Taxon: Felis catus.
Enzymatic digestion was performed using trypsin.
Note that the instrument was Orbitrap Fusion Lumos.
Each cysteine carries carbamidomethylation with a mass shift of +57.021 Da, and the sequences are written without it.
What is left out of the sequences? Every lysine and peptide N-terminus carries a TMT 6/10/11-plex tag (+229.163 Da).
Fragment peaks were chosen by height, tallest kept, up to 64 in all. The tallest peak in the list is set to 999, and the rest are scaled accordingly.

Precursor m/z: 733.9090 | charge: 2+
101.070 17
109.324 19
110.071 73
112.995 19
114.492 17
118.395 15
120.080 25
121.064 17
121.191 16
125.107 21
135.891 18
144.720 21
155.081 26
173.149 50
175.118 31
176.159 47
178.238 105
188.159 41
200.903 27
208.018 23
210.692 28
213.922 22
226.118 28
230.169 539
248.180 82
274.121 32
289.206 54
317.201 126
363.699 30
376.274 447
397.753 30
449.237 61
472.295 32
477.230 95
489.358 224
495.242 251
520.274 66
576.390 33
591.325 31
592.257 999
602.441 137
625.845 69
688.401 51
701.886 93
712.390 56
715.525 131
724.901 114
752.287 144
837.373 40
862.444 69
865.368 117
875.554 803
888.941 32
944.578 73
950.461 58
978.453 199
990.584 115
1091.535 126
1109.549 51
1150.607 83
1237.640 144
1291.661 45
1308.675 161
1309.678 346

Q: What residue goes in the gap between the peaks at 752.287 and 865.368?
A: The residue matching the gap of 113.081 is leucine or isoleucine (L/I), residue mass 113.084.

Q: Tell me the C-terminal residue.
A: Lysine, i.e. K.

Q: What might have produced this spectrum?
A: SCN(deam)CLLLK (99%)

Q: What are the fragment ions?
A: tag ion at 230.169; int CL at 274.121; a1+ at 289.206; b1+ at 317.201; y1+ at 376.274; a2+ at 449.237; b2+ at 477.230; y2+ at 489.358; b3+ at 592.257; y3+ at 602.441; y4+ at 715.525; prec-H2O++ at 724.901; b4+ at 752.287; a5+ at 837.373; b5+ at 865.368; y5+ at 875.554; a6+ at 950.461; b6+ at 978.453; y6+ at 990.584; b7+ at 1091.535; y7+ at 1150.607

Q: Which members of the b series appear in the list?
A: b1, b2, b3, b4, b5, b6 and b7.

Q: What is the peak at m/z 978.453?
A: m/z 978.453 is identified as b6+, representing the first 6 residues (SCNCLL), charge 1+.